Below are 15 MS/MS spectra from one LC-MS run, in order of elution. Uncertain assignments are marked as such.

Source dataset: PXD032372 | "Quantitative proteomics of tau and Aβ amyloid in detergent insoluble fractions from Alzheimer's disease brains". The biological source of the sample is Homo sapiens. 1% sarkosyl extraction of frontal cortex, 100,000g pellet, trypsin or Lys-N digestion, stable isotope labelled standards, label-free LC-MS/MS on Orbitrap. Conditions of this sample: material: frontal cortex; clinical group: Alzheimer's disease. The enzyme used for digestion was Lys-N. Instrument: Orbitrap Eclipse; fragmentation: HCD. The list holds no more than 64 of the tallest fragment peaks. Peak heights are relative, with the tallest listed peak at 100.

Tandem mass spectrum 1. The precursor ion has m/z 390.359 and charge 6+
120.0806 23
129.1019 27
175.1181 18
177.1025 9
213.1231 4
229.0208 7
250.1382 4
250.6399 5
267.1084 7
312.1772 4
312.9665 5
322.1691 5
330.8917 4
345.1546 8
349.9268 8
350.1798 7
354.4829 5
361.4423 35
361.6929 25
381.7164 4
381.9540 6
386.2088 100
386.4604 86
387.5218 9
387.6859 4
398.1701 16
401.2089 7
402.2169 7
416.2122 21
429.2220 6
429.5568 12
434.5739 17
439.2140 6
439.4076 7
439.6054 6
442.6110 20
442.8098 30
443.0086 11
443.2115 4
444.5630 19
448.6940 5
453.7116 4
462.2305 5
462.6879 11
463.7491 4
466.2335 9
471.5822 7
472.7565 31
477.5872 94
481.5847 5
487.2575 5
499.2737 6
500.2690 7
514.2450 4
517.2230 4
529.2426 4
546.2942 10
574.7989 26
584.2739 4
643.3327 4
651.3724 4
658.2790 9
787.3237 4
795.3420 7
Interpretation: KHEERQDEHGFISREFHR, highly likely, 90%
Modified residues: none
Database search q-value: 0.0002
Order not fixed by the main ion series: K1-E8, S13-F16
Peaks accounted for:
120.0806	Imm-F
175.1181	y(1)
312.1772	y(2)
387.5218	p-NH3⁶⁺
387.6859	p-NH3⁶⁺ 13C
416.2122	y(6)²⁺
429.2220	y(10)³⁺
453.7116	b(7)-NH3²⁺
463.7491	y(7)-H2O²⁺
472.7565	y(7)²⁺
546.2942	y(8)²⁺
574.7989	y(9)²⁺
643.3327	y(10)²⁺

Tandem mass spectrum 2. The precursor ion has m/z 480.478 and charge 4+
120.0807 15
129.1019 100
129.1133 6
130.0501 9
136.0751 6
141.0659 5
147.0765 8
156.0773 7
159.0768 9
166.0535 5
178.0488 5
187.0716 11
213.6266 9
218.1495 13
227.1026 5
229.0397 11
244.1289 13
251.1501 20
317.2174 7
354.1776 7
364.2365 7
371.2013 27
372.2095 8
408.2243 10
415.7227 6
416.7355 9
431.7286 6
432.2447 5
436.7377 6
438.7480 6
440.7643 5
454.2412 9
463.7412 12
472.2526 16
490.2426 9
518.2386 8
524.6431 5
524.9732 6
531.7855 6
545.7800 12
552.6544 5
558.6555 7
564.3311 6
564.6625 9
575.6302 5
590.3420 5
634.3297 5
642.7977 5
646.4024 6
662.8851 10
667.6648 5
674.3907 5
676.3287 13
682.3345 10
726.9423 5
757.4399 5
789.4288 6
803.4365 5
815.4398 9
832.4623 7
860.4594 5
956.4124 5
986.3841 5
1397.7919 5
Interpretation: KGNAM[Oxidation]VEEGHFAAEDVKA, highly likely, 90%
Modified residues: oxidation on M5
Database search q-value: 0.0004
Order not fixed by the main ion series: K1-A4, V6-E14, K17-A18
Peaks accounted for:
120.0807	Imm-F
218.1495	y(2)
317.2174	y(3)
354.1776	b(4)-NH3
371.2013	b(4)
432.2447	y(4)
454.2412	b(5)-CH4SO
490.2426	a(5)
518.2386	b(5)
642.7977	y(12)-H2O²⁺

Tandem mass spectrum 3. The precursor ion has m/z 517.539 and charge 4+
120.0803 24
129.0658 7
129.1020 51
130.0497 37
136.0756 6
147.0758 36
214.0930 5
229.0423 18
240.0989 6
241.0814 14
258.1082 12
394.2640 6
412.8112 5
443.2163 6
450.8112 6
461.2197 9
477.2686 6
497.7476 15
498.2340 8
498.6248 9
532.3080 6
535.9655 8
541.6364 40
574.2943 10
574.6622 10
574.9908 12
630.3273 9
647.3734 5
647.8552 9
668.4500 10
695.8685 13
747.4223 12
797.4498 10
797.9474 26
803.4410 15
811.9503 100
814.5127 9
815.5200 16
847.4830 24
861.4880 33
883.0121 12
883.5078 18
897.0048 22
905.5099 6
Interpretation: KANEALRLRLQAEEVAQQ, highly likely, 90%
Modified residues: none
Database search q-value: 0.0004
Order not fixed by the main ion series: K1-E4, A5-E13
Peaks accounted for:
129.0658	y(1)-H2O
130.0497	y(1)-NH3
147.0758	y(1)
258.1082	y(2)-NH3
443.2163	b(4)
498.6248	b(13)³⁺
541.6364	b(14)³⁺
574.2943	y(5)
574.6622	b(15)³⁺
747.4223	b(13)²⁺
803.4410	b(14)-NH3²⁺
811.9503	b(14)²⁺
861.4880	b(15)²⁺
897.0048	b(16)²⁺

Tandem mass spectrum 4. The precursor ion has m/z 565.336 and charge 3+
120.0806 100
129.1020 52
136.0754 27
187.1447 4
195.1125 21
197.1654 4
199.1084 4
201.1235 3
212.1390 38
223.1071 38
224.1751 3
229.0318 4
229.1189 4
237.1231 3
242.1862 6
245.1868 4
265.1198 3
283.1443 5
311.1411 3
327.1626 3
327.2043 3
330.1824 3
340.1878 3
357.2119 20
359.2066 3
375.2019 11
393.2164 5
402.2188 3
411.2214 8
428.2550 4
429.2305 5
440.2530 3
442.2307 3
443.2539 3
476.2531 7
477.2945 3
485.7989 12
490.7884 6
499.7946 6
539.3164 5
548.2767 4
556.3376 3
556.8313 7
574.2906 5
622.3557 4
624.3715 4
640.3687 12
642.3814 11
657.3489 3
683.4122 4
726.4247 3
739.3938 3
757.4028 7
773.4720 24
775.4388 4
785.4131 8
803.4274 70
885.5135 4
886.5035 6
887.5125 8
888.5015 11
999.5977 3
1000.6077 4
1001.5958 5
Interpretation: KLRETLNISGPPLKAG, highly likely, 90%
Modified residues: none
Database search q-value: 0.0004
Order not fixed by the main ion series: K1-L2, R3-N7, S9-G10, P11-G16
Peaks accounted for:
224.1751	b(2)-H2O
242.1862	b(2)
428.2550	b(7)²⁺
556.8313	b(10)²⁺
622.3557	y(7)-NH3
726.4247	y(8)

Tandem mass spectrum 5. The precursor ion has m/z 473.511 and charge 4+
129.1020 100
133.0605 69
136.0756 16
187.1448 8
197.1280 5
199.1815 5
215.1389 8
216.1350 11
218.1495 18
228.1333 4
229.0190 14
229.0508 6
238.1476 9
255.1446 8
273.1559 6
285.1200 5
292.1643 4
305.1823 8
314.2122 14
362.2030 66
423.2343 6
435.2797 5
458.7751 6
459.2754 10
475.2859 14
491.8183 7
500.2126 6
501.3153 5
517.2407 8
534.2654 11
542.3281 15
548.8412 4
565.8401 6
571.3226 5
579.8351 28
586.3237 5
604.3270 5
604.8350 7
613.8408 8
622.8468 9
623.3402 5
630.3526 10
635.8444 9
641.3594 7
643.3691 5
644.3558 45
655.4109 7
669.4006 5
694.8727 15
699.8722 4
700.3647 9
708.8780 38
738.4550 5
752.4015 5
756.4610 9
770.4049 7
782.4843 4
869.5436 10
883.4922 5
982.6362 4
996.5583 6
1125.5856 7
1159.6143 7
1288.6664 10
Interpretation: KYNQLLRIEEELGSKA, almost certain, 99%
Modified residues: none
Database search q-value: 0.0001
Order not fixed by the main ion series: K1-Y2, N3-Q4, L6-R7, I8-E9, K15-A16
Peaks accounted for:
136.0756	Imm-Y
216.1350	int. SK
218.1495	y(2)
238.1476	y(5)²⁺
255.1446	int. GSK-H2O
273.1559	int. GSK
292.1643	b(2)
305.1823	y(3)
362.2030	y(4)
458.7751	b(7)²⁺
475.2859	y(5)
517.2407	b(4)-NH3
534.2654	b(4)
571.3226	b(9)-NH3²⁺
579.8351	b(9)²⁺
586.3237	y(6)-H2O
604.3270	y(6)
613.8408	y(11)-H2O²⁺
622.8468	y(11)²⁺
635.8444	b(10)-NH3²⁺
644.3558	b(10)²⁺
699.8722	b(11)-H2O²⁺
700.3647	b(11)-NH3²⁺
708.8780	b(11)²⁺
Another precursor seems to contribute: KKGDILTLLNSTN/3 at m/z 472.94, with y(1) 133.0605, b(5) 542.3281, b(6) 655.4109, b(7) 756.4610, b(8) 869.5436

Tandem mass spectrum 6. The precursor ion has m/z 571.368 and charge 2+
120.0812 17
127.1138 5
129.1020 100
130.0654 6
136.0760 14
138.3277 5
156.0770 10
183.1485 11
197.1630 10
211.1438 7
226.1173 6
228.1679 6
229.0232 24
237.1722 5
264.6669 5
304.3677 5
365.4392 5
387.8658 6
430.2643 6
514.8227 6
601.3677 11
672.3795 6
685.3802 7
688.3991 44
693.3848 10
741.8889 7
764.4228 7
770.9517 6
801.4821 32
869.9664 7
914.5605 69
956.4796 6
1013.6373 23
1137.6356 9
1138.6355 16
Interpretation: KVLLSALERL, almost certain, 99%
Modified residues: none
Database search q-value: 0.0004
Order not fixed by the main ion series: A6-L10
Peaks accounted for:
211.1438	b(2)-NH3
228.1679	b(2)
601.3677	y(5)
688.3991	y(6)
801.4821	y(7)
914.5605	y(8)
1013.6373	y(9)

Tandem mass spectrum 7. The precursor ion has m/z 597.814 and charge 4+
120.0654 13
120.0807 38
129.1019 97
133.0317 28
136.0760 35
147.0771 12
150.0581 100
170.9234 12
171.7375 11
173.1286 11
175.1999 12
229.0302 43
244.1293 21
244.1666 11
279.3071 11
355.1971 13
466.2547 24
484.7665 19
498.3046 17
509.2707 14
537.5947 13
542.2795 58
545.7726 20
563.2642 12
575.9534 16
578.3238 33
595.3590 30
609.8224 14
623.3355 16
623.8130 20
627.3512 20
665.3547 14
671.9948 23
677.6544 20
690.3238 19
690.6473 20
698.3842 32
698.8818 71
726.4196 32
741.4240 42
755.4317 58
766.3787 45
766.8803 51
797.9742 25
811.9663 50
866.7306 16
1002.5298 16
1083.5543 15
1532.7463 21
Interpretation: KRAAAEVNQDYGLDPKIANAIM, highly likely, 90%
Modified residues: none
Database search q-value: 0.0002
Order not fixed by the main ion series: K1-E6, N8-Q9, G12-D14, P15-I21
Peaks accounted for:
136.0760	Imm-Y
150.0581	y(1)
484.7665	b(9)²⁺
542.2795	b(10)²⁺
595.3590	int. PKIANA
623.8130	b(11)²⁺
627.3512	b(6)
726.4196	b(7)
766.3787	b(14)²⁺
766.8803	b(14)²⁺ 13C
1083.5543	b(10)

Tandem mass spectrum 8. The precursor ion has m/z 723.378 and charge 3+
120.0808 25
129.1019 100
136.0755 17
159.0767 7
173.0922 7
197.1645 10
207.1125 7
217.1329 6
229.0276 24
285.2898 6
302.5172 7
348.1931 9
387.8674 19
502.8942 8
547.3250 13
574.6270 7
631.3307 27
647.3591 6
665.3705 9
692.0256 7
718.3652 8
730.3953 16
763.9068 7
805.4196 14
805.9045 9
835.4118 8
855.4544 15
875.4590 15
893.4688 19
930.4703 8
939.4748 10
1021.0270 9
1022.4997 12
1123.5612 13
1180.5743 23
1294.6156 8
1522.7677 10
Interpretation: KYAIAVNDLGTEYVHRYVG, highly likely, 90%
Modified residues: none
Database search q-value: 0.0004
Order not fixed by the main ion series: K1-A5, V6-D8, H15-G19
Peaks accounted for:
136.0755	Imm-Y
348.1931	int. YAI
547.3250	b(5)
631.3307	y(5)
730.3953	y(6)
875.4590	b(8)
893.4688	y(7)
930.4703	y(17)-NH3²⁺
1022.4997	y(8)
1123.5612	y(9)
1180.5743	y(10)

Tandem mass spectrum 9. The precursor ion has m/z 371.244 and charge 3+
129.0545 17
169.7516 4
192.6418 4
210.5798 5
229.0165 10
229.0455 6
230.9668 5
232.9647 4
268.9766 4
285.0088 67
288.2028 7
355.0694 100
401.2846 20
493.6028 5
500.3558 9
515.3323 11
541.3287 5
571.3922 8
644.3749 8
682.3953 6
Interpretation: KLAVEAVLRL, highly likely, 90%
Modified residues: none
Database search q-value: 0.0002
Order not fixed by the main ion series: K1-E5, R9-L10
Peaks accounted for:
288.2028	y(2)
401.2846	y(3)
500.3558	y(4)
541.3287	b(5)
571.3922	y(5)

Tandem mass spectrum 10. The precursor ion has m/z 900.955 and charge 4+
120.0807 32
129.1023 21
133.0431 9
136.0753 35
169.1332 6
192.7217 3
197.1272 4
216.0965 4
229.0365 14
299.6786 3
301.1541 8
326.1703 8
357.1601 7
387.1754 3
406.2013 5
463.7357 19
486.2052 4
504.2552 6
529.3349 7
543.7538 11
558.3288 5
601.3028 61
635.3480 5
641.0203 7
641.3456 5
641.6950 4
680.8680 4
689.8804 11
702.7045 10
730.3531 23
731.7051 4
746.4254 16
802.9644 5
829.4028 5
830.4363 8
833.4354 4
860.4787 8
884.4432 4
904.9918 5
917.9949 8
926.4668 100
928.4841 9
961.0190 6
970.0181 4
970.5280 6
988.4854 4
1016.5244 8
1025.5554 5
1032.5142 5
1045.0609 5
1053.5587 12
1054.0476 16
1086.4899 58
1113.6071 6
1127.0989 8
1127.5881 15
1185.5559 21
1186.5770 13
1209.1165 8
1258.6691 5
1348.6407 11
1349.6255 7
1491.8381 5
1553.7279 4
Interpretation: KLSSIKSQTIYEIIDNSQGFYVC[Carbamidomethyl]PVEPQNRS, almost certain, 99%
Modified residues: carbamidomethylation on C23
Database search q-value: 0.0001
Order not fixed by the main ion series: K1-I5, K6-E12, N16-S17, Q18-G19, Q28-S31
Peaks accounted for:
120.0807	Imm-F
133.0431	Imm-C(cam)
136.0753	Imm-Y
169.1332	int. PV-CO
197.1272	int. PV
216.0965	int. SQ
301.1541	y(5)²⁺
326.1703	int. PVE
357.1601	y(6)-NH3²⁺
406.2013	y(7)-H2O²⁺
463.7357	y(8)²⁺
504.2552	y(4)
529.3349	b(5)
543.7538	y(9)²⁺
601.3028	y(5)
641.0203	b(17)³⁺
680.8680	b(12)-H2O²⁺
689.8804	b(12)²⁺
702.7045	b(19)³⁺
730.3531	y(6)
746.4254	b(13)²⁺
802.9644	b(14)²⁺
829.4028	y(7)
860.4787	b(15)²⁺
926.4668	y(8)
961.0190	b(17)²⁺
1016.5244	b(18)-NH3²⁺
1045.0609	b(19)-NH3²⁺
1053.5587	b(19)²⁺
1086.4899	y(9)
1127.0989	b(20)²⁺
1185.5559	y(10)
1348.6407	y(11)
1491.8381	b(13)

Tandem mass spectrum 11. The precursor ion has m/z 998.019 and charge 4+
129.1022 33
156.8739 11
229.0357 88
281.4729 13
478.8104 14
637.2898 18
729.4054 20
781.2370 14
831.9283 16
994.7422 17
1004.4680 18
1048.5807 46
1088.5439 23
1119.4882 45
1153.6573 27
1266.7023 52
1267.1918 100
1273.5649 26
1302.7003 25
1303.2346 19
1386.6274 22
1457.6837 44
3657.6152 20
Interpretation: KGSSEESLGEDPGLAPEPLPTVKATSPLIEETPIGSIKD, about even, 60%; alternatively something unlisted, about even, 40%
Peaks accounted for:
637.2898	b(13)²⁺
729.4054	y(7)
1004.4680	b(10)
1048.5807	y(20)²⁺
1088.5439	y(10)
1119.4882	b(11)
1153.6573	y(22)²⁺
1266.7023	y(24)²⁺
1273.5649	b(13)
1386.6274	b(14)
1457.6837	b(15)

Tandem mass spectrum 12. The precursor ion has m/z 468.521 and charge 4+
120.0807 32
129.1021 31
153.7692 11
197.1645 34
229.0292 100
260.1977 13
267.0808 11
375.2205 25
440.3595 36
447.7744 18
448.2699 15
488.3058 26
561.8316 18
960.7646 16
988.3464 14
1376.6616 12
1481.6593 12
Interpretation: KGLKEGIPALDNFLDKL, highly likely, 90%
Modified residues: none
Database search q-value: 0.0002
Order not fixed by the main ion series: K1-A9, L10-D11, N12-F13, K16-L17
Peaks accounted for:
120.0807	Imm-F
260.1977	y(2)
375.2205	y(3)
447.7744	b(9)²⁺
488.3058	y(4)
561.8316	b(11)²⁺

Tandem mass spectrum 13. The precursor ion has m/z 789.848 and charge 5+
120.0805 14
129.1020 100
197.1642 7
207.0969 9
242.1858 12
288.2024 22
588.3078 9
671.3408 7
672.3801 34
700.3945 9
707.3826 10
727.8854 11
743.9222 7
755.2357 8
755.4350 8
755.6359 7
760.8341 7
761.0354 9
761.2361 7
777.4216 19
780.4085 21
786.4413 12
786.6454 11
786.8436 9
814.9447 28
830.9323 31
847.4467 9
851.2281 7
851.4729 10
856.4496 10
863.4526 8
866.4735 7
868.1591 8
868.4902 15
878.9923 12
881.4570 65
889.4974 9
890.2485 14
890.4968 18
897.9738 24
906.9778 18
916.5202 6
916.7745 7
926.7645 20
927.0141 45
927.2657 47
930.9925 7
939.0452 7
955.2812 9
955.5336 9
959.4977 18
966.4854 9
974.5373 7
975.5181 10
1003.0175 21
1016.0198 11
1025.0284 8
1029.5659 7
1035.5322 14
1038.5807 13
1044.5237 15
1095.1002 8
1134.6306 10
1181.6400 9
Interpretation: KIFGVTTLDIVRANTFVAELKGLDPARVNVPVIGGHAG, about even, 60%; alternatively something unlisted, about even, 40%
Peaks accounted for:
120.0805	Imm-F
242.1858	b(2)
672.3801	y(14)²⁺
707.3826	y(8)
777.4216	y(16)-H2O²⁺
786.4413	y(16)²⁺
814.9447	y(17)²⁺
868.1591	b(24)³⁺
868.4902	b(24)³⁺ 13C
878.9923	y(18)²⁺
927.0141	y(19)-NH3²⁺
1029.5659	b(19)-H2O²⁺
1038.5807	b(19)²⁺

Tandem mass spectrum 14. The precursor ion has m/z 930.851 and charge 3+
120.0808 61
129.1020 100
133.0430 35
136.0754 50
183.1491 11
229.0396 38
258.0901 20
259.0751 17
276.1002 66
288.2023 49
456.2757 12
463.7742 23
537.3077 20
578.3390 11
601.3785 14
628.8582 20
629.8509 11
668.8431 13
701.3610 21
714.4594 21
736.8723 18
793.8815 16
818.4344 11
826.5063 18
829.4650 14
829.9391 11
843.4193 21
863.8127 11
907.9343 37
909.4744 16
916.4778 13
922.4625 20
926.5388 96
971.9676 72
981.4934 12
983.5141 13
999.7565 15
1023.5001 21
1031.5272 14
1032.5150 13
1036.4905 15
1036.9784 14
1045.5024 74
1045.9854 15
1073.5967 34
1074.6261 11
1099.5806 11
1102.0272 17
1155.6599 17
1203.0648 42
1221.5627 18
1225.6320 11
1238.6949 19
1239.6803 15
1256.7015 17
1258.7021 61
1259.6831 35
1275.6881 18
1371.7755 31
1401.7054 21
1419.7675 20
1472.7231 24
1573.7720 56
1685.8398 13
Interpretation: KLVDGSLLTLDTYLGQFPDIKNRIA, highly likely, 90%
Modified residues: none
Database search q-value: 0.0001
Order not fixed by the main ion series: K1-V3, G5-L8, T9-D11, G15-Q16, P18-D19, K21-A25
Peaks accounted for:
120.0808	Imm-F
136.0754	Imm-Y
456.2757	b(4)
463.7742	y(8)²⁺
537.3077	y(9)²⁺
578.3390	b(11)²⁺
601.3785	y(5)
628.8582	b(12)²⁺
629.8509	y(11)²⁺
714.4594	y(6)
818.4344	y(14)²⁺
826.5063	b(8)
926.5388	y(8)
1073.5967	y(9)
1155.6599	b(11)
1225.6320	y(22)²⁺
1238.6949	b(12)-H2O
1239.6803	b(12)-NH3
1256.7015	b(12)
1258.7021	y(11)
1371.7755	y(12)
1419.7675	b(13)

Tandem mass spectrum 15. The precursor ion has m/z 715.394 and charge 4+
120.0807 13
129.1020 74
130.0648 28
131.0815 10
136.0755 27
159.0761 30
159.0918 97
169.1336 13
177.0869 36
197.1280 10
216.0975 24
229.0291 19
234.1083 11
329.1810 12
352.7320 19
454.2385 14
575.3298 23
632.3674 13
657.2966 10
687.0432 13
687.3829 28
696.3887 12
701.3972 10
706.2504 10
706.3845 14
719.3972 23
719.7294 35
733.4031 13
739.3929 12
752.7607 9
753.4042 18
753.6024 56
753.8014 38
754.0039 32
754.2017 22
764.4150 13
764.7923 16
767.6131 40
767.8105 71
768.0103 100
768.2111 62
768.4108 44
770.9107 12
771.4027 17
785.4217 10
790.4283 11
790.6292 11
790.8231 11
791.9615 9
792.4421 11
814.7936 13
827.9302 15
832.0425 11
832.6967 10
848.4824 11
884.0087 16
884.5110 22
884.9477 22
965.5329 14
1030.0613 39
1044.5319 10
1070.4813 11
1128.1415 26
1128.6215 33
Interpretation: KVIADNVKDWSKVVLAYEPVWAIGTG, highly likely, 90%
Modified residues: none
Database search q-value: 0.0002
Order not fixed by the main ion series: K1-V14, V20-I23, T25-G26
Peaks accounted for:
136.0755	Imm-Y
159.0761	y(2)-H2O
159.0918	Imm-W
177.0869	y(2)
216.0975	y(3)-H2O
234.1083	y(3)
329.1810	y(4)-H2O
687.0432	b(18)³⁺
687.3829	b(18)³⁺ 13C
719.3972	b(19)³⁺
719.7294	b(19)³⁺ 13C
733.4031	b(13)-H2O²⁺
791.9615	b(14)²⁺
848.4824	b(15)²⁺
884.0087	b(16)²⁺
884.5110	b(16)²⁺ 13C
965.5329	b(17)²⁺
1030.0613	b(18)²⁺